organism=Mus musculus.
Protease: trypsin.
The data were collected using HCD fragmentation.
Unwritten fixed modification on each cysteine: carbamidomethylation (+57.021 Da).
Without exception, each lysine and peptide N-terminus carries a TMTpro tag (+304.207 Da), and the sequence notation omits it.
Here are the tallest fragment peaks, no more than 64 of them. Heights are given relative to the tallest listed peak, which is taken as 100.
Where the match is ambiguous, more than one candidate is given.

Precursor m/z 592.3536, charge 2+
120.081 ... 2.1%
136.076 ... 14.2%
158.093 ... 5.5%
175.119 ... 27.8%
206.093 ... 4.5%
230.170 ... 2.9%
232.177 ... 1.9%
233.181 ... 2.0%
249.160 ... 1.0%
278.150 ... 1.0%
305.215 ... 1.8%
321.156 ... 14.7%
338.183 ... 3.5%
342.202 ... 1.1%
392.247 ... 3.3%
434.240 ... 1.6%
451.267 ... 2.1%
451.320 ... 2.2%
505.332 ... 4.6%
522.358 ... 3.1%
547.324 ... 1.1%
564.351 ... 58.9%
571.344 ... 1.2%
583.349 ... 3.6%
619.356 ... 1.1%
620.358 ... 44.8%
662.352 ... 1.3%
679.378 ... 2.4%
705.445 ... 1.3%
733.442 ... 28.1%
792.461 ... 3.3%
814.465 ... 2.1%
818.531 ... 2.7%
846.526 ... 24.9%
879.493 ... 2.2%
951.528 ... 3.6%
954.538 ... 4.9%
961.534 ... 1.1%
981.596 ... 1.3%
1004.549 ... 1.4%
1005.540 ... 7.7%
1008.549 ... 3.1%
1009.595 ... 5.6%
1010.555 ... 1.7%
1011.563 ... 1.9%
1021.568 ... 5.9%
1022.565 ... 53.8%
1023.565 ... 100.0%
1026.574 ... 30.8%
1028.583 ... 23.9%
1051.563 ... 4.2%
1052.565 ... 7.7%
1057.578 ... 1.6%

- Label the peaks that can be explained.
  175.119 y1 | 338.183 y2 | 451.267 y3 | 564.351 y4 | 679.378 y5 | 792.461 y6 | 392.247 b1 | 505.332 b2 | 620.358 b3 | 733.442 b4 | 846.526 b5 | 1009.595 b6 | 158.093 y1-NH3 | 321.156 y2-NH3 | 434.240 y3-NH3 | 547.324 y4-NH3 | 662.352 y5-NH3 | 705.445 a4 | 818.531 a5 | 981.596 a6 | 583.349 p-H2O++ | 342.202 internal LDL | 136.076 Y immonium | 305.215 cleaved tag

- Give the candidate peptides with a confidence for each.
  SLDLIYR
Estimated confidence: 0.99

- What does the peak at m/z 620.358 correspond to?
  The m/z 620.358 peak is b3, meaning the first 3 residues (SLD), charge 1+.